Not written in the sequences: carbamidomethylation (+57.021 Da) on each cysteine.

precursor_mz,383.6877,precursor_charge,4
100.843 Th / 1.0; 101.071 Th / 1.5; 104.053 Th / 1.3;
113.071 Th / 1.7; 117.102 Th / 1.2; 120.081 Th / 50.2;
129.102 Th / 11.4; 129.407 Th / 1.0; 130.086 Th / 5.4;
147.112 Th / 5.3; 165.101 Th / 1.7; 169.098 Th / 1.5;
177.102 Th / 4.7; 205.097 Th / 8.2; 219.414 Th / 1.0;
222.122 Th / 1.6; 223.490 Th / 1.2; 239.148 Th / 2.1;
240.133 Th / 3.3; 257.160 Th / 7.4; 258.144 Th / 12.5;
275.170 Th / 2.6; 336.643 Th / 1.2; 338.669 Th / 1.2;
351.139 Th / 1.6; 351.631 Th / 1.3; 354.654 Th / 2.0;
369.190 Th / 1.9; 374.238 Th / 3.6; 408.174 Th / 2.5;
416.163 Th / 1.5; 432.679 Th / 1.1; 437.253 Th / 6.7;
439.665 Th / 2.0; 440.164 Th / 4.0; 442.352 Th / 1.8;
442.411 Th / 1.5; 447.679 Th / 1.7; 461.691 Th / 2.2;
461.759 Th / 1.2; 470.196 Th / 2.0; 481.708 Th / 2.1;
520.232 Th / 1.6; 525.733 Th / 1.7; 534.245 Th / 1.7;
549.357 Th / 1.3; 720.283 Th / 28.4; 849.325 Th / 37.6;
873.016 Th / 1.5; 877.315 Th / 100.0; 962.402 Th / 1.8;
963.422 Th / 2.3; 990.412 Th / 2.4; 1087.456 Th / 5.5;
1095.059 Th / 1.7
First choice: FGFIGGMEIPAVQK plus a calcium ion in place of two protons (+37.947 Da), site not determined 90%
What each peak is:
101.071  imm(Q)
104.053  imm(M)
120.081  imm(F)
129.102  y1-H2O
130.086  y1-NH3
147.112  y1
169.098  internal-PA
177.102  a2
205.097  b2
257.160  y2-H2O
258.144  y2-NH3
275.170  y2
374.238  y3
525.733  y10-NH3++
534.245  y10++
849.325  a8
877.315  b8
962.402  a9
990.412  b9
1087.456  b10

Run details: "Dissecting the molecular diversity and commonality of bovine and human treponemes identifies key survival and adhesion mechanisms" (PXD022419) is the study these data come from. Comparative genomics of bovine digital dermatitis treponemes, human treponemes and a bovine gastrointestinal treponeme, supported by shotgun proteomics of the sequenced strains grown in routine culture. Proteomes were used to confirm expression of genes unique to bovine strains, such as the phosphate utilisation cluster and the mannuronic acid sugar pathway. Enzyme used for proteolysis: trypsin. The data come from Q Exactive.